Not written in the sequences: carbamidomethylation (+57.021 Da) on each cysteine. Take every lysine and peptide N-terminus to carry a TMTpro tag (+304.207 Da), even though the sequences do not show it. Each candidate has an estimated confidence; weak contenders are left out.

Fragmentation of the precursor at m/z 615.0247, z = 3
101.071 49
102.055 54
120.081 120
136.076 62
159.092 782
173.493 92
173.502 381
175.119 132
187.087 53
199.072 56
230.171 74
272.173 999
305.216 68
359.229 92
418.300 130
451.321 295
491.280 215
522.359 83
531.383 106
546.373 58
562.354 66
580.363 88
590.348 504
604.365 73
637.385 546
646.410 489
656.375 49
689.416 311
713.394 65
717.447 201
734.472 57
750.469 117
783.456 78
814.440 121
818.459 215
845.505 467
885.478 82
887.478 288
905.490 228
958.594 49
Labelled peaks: {"175.119": "y(1) +R", "272.173": "y(2) +P", "656.375": "y(6)", "713.394": "y(7) +G", "814.440": "y(8) +T", "885.478": "y(9) +A", "418.300": "b(1) +L", "531.383": "b(2) +L", "646.410": "b(3) +D", "717.447": "b(4) +A", "845.505": "b(5) +Q", "958.594": "b(6) +L", "101.071": "imm Q", "305.216": "cleaved tag"}
Shortlist:
* LLDAQLATGGIVDPR - secure, 99%
Chemical formula: C75[13C]7H140N20[15N]2O25; Monoisotopic mass: 1842.0536 Da; Error: -0.7 ppm; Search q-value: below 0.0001; Precursor neutral mass: 1842.052 Da; Order not fixed by the main ion series: G10-D13

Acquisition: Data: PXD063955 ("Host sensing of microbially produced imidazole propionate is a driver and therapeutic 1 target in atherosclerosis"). Organism: Mus musculus. The peptides come from proteins digested with trypsin. Instrument = Orbitrap Fusion; fragmentation = HCD.